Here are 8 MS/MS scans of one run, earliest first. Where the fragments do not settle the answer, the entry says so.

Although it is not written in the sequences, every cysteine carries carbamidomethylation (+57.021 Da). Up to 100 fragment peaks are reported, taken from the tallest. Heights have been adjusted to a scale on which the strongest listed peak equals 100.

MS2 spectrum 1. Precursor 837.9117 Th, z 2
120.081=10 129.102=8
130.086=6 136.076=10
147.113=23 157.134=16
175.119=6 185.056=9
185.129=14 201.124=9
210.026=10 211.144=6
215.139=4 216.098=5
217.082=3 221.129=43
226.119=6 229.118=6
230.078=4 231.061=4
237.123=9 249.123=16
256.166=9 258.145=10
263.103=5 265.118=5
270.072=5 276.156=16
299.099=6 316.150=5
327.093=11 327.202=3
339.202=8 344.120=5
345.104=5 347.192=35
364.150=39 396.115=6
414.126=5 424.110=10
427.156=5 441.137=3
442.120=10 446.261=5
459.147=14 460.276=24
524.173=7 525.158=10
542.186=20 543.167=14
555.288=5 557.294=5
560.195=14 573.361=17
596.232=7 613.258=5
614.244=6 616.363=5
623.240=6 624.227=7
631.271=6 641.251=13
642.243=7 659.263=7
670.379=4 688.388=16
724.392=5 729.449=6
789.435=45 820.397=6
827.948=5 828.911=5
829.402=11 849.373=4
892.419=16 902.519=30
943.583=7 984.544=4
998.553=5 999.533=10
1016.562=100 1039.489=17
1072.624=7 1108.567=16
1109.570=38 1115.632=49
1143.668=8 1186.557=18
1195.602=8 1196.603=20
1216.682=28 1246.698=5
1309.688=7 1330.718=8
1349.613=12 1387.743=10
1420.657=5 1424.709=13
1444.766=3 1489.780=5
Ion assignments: 147.113 = y(1), 276.156 = y(2), 347.192 = y(3), 460.276 = y(4), 573.361 = y(5), 688.388 = y(6), 789.435 = y(7), 902.519 = y(8), 1016.562 = y(9), 1115.632 = y(10), 1216.682 = y(11), 1330.718 = y(12), 1387.743 = y(13), 1444.766 = y(14), 231.061 = b(2), 345.104 = b(4), 459.147 = b(5), 560.195 = b(6), 659.263 = b(7), 129.102 = y(1)-H2O, 130.086 = y(1)-NH3, 258.145 = y(2)-H2O, 670.379 = y(6)-H2O, 998.553 = y(9)-H2O, 999.533 = y(9)-NH3, 270.072 = b(3)-H2O, 327.093 = b(4)-H2O, 441.137 = b(5)-H2O, 442.120 = b(5)-NH3, 542.186 = b(6)-H2O, 543.167 = b(6)-NH3, 641.251 = b(7)-H2O, 642.243 = b(7)-NH3, 631.271 = a(7), 828.911 = parent-H2O++, 829.402 = parent-NH3++, 157.134 = LA-CO internal, 185.129 = LA internal, 201.124 = TV internal, 215.139 = LT internal, 216.098 = NT internal, 217.082 = TD internal, 229.118 = DL internal, 230.078 = N[Deamidated]GG internal, 327.202 = VNL internal, 344.120 = N[Deamidated]GGN internal
Call: DN[Deamidated]GGNTVNLTDLLAEK
How sure: 0.98
Backbone bonds with an ion: 14 of 15
Organism: Synechocystis sp.

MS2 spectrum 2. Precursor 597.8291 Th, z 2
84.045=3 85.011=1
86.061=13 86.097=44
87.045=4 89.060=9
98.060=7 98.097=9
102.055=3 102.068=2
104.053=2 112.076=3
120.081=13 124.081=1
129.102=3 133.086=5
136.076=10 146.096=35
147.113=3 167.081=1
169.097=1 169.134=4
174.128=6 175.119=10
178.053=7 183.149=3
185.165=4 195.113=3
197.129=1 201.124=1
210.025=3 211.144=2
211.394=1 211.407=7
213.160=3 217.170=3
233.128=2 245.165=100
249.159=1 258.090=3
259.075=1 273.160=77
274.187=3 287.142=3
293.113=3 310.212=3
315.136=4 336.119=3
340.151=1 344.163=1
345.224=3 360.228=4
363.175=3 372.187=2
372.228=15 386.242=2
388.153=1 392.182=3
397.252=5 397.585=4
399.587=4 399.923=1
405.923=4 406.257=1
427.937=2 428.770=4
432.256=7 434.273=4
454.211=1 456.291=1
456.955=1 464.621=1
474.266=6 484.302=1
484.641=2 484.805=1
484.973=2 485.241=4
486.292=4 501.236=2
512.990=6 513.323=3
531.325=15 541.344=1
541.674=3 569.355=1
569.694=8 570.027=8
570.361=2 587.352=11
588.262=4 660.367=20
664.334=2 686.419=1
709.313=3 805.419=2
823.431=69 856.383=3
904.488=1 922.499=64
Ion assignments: 175.119 = y(1), 345.224 = y(3), 432.256 = y(4), 531.325 = y(5), 660.367 = y(6), 823.431 = y(7), 922.499 = y(8), 273.160 = b(2), 372.228 = b(3), 664.334 = b(5), 805.419 = y(7)-H2O, 904.488 = y(8)-H2O, 98.097 = a(1), 245.165 = a(2), 293.113 = YE internal, 392.182 = VYE internal, 84.045 = imm(E-H2O), 86.097 = imm(L/I), 102.055 = imm(E), 120.081 = imm(F), 136.076 = imm(Y)
Call: [Delta:H(2)C(2)]-VFVYEVSGLR
How sure: 0.80
Close rivals: another sequence or form [0.20]

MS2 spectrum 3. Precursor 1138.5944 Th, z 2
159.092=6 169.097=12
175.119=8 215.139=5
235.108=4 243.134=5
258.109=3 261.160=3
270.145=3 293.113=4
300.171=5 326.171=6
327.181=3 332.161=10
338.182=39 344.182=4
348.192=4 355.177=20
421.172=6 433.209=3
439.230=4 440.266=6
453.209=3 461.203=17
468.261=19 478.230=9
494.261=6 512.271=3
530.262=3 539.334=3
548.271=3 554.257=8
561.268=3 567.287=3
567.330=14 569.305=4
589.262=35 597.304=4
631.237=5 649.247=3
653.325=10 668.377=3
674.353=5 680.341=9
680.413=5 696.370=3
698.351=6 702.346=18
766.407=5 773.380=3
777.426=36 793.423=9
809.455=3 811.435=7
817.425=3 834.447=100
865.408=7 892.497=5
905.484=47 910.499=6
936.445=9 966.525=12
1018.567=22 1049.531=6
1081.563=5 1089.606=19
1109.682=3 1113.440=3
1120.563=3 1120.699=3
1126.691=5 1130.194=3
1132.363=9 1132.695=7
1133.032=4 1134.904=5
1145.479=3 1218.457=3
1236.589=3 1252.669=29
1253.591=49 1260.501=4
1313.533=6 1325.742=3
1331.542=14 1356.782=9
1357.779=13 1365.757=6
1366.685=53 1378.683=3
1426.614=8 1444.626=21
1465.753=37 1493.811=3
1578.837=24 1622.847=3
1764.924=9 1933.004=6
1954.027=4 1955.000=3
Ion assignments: 175.119 = y(1), 338.182 = y(2), 453.209 = y(3), 554.257 = y(4), 653.325 = y(5), 766.407 = y(6), 966.525 = y(8), 1253.591 = y(11), 1366.685 = y(12), 1465.753 = y(13), 1578.837 = y(14), 1764.924 = y(15), 1933.004 = y(17), 243.134 = b(2), 344.182 = b(3), 512.271 = b(5), 698.351 = b(6), 811.435 = b(7), 910.499 = b(8), 1120.563 = y(10)-H2O, 326.171 = b(3)-H2O, 494.261 = b(5)-H2O, 680.341 = b(6)-H2O, 793.423 = b(7)-H2O, 892.497 = b(8)-H2O, 215.139 = a(2), 270.145 = TPA internal, 355.177 = PAW internal, 468.261 = PAWL internal, 567.330 = PAWLV internal, 680.413 = PAWLVL internal, 159.092 = imm(W)
Call: ELTPAWLVLN[Deamidated]GDSLIVTDYR
How sure: 0.99
Backbone bonds with an ion: 14 of 19
Organism: Synechocystis sp.

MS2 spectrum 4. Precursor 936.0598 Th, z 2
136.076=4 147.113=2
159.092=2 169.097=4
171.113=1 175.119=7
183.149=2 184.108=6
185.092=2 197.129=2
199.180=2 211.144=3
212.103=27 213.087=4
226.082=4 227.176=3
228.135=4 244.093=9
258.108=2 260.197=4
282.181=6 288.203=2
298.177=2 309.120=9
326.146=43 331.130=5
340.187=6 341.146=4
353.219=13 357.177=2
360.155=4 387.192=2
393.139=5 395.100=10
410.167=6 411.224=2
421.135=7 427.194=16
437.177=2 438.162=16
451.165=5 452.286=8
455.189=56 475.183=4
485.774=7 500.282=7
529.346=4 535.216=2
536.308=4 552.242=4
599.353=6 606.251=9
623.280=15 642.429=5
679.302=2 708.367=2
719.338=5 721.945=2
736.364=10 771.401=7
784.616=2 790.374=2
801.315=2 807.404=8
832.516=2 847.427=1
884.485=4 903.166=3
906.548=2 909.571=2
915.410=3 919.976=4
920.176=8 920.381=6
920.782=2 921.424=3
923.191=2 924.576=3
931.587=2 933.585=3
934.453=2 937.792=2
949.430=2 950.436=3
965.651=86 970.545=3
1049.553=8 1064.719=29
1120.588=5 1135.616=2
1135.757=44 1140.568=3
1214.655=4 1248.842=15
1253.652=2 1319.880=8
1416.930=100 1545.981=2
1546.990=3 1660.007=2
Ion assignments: 175.119 = y(1), 288.203 = y(2), 529.346 = y(4), 642.429 = y(5), 965.651 = y(8), 1064.719 = y(9), 1135.757 = y(10), 1248.842 = y(11), 1319.880 = y(12), 1416.930 = y(13), 1545.981 = y(14), 1660.007 = y(15), 212.103 = b(2), 326.146 = b(3), 455.189 = b(4), 552.242 = b(5), 623.280 = b(6), 736.364 = b(7), 807.404 = b(8), 309.120 = b(3)-NH3, 437.177 = b(4)-H2O, 438.162 = b(4)-NH3, 535.216 = b(5)-NH3, 606.251 = b(6)-NH3, 719.338 = b(7)-NH3, 790.374 = b(8)-NH3, 184.108 = a(2), 427.194 = a(4), 708.367 = a(7), 169.097 = PA internal, 171.113 = AV internal, 183.149 = PL-CO internal, 197.129 = VP internal, 199.180 = LL-CO internal, 211.144 = PL internal, 226.082 = NE-H2O internal, 227.176 = LL internal, 244.093 = NE internal, 282.181 = PAL internal, 341.146 = NEP internal, 353.219 = PALA internal, 411.224 = EPAL internal, 452.286 = PALAV internal, 1546.990 = y(14) 13C
Call: [Delta:H(2)C(2)]-ANNEPALAVPLLLQIIR
How sure: 0.75
Close rivals: another sequence or form [0.25]

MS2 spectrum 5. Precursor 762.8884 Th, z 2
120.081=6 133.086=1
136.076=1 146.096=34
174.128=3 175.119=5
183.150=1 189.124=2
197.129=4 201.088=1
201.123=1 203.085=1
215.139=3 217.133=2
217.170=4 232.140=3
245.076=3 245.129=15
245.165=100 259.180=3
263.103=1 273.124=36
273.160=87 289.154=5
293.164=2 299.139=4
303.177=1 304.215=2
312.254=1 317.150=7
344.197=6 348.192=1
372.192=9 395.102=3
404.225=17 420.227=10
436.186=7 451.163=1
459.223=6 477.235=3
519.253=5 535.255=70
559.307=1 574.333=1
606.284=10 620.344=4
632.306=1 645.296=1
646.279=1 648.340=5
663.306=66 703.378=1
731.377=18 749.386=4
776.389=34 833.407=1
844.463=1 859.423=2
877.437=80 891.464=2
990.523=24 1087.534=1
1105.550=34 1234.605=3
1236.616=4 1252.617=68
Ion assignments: 175.119 = y(1), 232.140 = y(2), 303.177 = y(3), 404.225 = y(4), 519.253 = y(5), 606.284 = y(6), 663.306 = y(7), 776.389 = y(8), 877.437 = y(9), 990.523 = y(10), 1105.550 = y(11), 1252.617 = y(12), 273.160 = b(2), 420.227 = b(3), 535.255 = b(4), 648.340 = b(5), 749.386 = b(6), 645.296 = y(7)-H2O, 646.279 = y(7)-NH3, 859.423 = y(9)-H2O, 1087.534 = y(11)-H2O, 1234.605 = y(12)-H2O, 731.377 = b(6)-H2O, 844.463 = b(7)-H2O, 245.165 = a(2), 620.344 = a(5), 197.129 = IT-H2O internal, 215.139 = IT internal, 263.103 = FD internal, 477.235 = FDIT internal, 120.081 = imm(F)
Call: [Delta:H(2)C(2)]-VFFDITIGSDTAGR
How sure: 0.85
Close rivals: another sequence or form [0.15]
Backbone bonds with an ion: 12 of 13
Organism: Synechocystis sp.

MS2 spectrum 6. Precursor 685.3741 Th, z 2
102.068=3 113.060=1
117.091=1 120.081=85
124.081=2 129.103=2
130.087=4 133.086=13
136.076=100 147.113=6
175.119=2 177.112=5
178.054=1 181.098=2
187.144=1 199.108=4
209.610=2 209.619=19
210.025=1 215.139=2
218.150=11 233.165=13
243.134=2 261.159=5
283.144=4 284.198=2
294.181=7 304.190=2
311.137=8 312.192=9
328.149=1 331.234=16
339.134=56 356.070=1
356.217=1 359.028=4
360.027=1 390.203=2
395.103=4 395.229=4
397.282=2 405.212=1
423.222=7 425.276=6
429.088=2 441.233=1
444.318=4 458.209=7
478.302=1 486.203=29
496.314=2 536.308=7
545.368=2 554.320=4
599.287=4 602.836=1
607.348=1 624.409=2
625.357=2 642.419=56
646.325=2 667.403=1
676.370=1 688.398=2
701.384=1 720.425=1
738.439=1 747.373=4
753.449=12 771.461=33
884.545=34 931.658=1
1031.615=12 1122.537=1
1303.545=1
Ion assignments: 147.113 = y(1), 218.150 = y(2), 331.234 = y(3), 444.318 = y(4), 545.368 = y(5), 642.419 = y(6), 771.461 = y(7), 884.545 = y(8), 1031.615 = y(9), 339.134 = b(2), 486.203 = b(3), 599.287 = b(4), 129.103 = y(1)-H2O, 130.087 = y(1)-NH3, 624.409 = y(6)-H2O, 753.449 = y(7)-H2O, 311.137 = a(2), 458.209 = a(3), 676.370 = parent-H2O++, 181.098 = PT-H2O internal, 187.144 = TI-CO internal, 199.108 = PT internal, 215.139 = TI internal, 233.165 = FL-CO internal, 243.134 = LE internal, 261.159 = FL internal, 294.181 = PTI-H2O internal, 312.192 = PTI internal, 328.149 = EPT internal, 390.203 = FLE internal, 425.276 = PTIL internal, 441.233 = LEPT internal, 496.314 = PTILA internal, 120.081 = imm(F), 136.076 = imm(Y)
Call: [Formyl]-FYFLEPTILAK
How sure: 0.85
Close rivals: another sequence or form [0.15]
Backbone bonds with an ion: 9 of 10
Organism: Synechocystis sp.

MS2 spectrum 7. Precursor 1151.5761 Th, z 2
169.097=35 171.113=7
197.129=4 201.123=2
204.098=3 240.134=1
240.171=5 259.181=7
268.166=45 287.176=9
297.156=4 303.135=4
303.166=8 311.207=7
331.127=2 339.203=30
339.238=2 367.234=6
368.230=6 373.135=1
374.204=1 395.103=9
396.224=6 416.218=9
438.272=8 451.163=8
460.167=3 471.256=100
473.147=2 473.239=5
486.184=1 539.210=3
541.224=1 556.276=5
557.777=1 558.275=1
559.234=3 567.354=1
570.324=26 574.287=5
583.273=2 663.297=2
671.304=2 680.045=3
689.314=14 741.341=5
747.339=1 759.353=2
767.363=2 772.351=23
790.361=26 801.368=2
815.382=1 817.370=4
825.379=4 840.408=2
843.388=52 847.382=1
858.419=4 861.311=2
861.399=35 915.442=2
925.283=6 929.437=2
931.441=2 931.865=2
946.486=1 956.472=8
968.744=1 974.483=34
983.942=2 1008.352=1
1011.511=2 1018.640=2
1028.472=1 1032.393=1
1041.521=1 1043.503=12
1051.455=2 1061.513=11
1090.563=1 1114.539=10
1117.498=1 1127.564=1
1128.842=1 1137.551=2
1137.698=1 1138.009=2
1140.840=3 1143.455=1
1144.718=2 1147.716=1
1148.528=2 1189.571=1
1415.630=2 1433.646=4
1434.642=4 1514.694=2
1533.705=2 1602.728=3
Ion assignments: 204.098 = y(3), 303.166 = y(4), 374.204 = y(5), 471.256 = y(6), 570.324 = y(7), 287.176 = b(2), 416.218 = b(3), 473.239 = b(4), 574.287 = b(5), 689.314 = b(6), 790.361 = b(7), 861.399 = b(8), 974.483 = b(9), 1061.513 = b(10), 1189.571 = b(12), 1433.646 = b(14), 556.276 = b(5)-H2O, 671.304 = b(6)-H2O, 772.351 = b(7)-H2O, 843.388 = b(8)-H2O, 956.472 = b(9)-H2O, 1043.503 = b(10)-H2O, 1114.539 = b(11)-H2O, 1415.630 = b(14)-H2O, 1514.694 = b(15)-H2O, 259.181 = a(2), 946.486 = a(9), 169.097 = PA internal, 171.113 = AV internal, 197.129 = VP internal, 201.123 = LS internal, 268.166 = VPA internal, 331.127 = SAGD internal, 339.203 = PAVA internal, 367.234 = VPAV internal, 373.135 = AGDE internal, 396.224 = PAVAG internal, 1434.642 = b(14) 13C
Call: [Delta:H(2)C(2)]-FLEGTDTALSAGDEVSIVPAVAGG
How sure: 0.90
Backbone bonds with an ion: 16 of 23
Organism: Synechocystis sp.

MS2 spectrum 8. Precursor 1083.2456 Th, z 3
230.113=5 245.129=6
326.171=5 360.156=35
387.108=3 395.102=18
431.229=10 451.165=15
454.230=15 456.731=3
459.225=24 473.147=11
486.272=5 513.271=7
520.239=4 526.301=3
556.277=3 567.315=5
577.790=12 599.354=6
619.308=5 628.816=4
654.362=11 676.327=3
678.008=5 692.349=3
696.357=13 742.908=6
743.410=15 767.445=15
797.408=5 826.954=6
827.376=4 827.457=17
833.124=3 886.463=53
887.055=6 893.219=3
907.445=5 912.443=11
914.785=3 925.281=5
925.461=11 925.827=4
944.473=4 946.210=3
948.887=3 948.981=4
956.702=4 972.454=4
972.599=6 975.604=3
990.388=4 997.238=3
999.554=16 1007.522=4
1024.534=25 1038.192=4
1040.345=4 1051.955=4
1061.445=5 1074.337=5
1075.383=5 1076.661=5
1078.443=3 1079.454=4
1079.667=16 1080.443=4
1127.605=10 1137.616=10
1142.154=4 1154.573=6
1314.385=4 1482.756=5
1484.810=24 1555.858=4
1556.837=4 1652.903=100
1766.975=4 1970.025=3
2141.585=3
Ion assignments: 520.239 = y(4), 619.308 = y(5), 676.327 = y(6), 886.463 = y(8), 999.554 = y(9), 1127.605 = y(10), 1484.810 = y(13), 742.908 = y(13)++, 1555.858 = y(14), 1652.903 = y(15), 826.954 = y(15)++, 245.129 = b(2), 360.156 = b(3), 459.225 = b(4), 556.277 = b(5), 912.443 = b(8), 1154.573 = b(10), 1482.756 = b(13), 1007.522 = b(9)-H2O, 431.229 = a(4), 230.113 = TQ internal, 326.171 = PLD internal, 454.230 = PLDQ internal, 486.272 = PFIQ internal, 526.301 = PAPFI internal, 567.315 = PLDQL internal, 599.354 = PFIQI internal, 654.362 = PAPFIQ internal, 696.357 = PLDQLE internal
Call: [Delta:H(2)C(2)]-FADVPLDQLETQVIPAPFIQIPLGVTEDR
How sure: 0.90
Backbone bonds with an ion: 16 of 28
Organism: Synechocystis sp.

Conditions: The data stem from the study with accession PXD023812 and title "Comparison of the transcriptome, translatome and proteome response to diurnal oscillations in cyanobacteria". organism=Synechocystis sp. PCC 6803 substr. GT-I. Recorded for this sample: strain: PCC 6803 substrain GT-I; material: cells; medium: BG-11; setting: turbidostat photobioreactor, artificial day-night light regime, 7% CO2. Proteolysis was carried out with trypsin. Setup: Q Exactive HF, HCD.